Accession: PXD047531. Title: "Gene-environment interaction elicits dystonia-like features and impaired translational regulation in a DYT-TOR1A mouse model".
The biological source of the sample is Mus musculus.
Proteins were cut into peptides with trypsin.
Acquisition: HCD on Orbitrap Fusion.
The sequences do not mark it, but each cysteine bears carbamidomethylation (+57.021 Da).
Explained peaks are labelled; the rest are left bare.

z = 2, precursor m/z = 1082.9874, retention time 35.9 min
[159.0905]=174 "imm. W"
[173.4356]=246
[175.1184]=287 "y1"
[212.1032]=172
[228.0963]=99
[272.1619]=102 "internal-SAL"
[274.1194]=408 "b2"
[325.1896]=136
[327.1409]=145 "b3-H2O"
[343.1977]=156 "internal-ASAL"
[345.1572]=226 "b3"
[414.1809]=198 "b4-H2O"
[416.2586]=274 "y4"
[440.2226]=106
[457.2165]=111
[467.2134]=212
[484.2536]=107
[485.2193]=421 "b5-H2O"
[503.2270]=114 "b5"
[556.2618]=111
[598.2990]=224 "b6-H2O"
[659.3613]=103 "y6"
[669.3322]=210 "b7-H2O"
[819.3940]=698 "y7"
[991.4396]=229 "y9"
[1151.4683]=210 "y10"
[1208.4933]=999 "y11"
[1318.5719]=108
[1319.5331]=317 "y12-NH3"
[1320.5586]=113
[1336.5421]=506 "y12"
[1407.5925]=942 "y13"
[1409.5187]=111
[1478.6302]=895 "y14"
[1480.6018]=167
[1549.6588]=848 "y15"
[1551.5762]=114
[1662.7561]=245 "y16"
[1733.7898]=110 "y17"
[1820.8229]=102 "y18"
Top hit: SWASALAAAQGCGDCGWGLAR (confidence 99%)
Modified residues: only the fixed ones
Formula: C91H137N29O29S2
Precursor error: +1.1 ppm
Cleavages seen: 15 of 20
Protein's organism: Mus musculus
Residues the ladder does not order: S1-W2, G13-D14, G16-W17, G18-A20